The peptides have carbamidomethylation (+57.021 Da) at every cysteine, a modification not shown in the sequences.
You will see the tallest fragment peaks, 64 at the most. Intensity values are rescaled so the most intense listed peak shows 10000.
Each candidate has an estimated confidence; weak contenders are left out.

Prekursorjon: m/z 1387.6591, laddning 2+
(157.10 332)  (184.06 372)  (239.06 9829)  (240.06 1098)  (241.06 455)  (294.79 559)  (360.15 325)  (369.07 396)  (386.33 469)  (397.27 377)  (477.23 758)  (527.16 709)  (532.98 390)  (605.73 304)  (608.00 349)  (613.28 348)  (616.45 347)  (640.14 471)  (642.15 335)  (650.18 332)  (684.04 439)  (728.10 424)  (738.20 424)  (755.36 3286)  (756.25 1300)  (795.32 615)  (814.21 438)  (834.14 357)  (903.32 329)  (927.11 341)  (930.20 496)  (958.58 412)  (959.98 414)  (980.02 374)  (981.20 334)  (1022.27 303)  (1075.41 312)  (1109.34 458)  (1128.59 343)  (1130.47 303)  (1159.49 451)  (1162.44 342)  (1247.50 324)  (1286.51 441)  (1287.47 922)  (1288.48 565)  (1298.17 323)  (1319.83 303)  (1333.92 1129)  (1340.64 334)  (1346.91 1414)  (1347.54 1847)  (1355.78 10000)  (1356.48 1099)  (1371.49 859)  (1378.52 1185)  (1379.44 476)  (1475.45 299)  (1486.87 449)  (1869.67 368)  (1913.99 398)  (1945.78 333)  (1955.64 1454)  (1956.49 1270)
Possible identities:
1) RQEIIDSMGENNGFTSM[Oxidation]VVLCTTR (possible, 40%)
2) RQEIIDSM[Oxidation]GENNGFTSMVVLCTTR (unlikely, 15%)
3) another sequence or form (possible, 45%)
Fragment matches, taking the likeliest candidate:
157.10 y1-H2O
360.15 y3-NH3
397.27 b3-NH3
527.16 b4
640.14 b5
650.18 y5
738.20 b6-NH3
755.36 b6
756.25 b6 iso1
814.21 a7
1159.49 b10
1378.52 precursor-H2O^2

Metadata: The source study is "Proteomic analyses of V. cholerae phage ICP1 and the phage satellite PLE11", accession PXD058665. Organisms in this study: Vibrio cholerae O1 biovar El Tor str. N16961 and Vibrio phage ICP1_2006_E. Recorded for this sample: strain: ICP1_2006_Dha_E deltaCRISPR deltacas2-3; material: purified ICP1 virions; genotype: PLE-negative host; treatment: infection with ICP1_2006_Dha_E deltaCRISPR deltacas2-3 at MOI 2.5. Enzyme: trypsin. Acquisition details: instrument Orbitrap Fusion Lumos, fragmentation HCD. Fragment masses are of low resolution, good to about 0.5 m/z.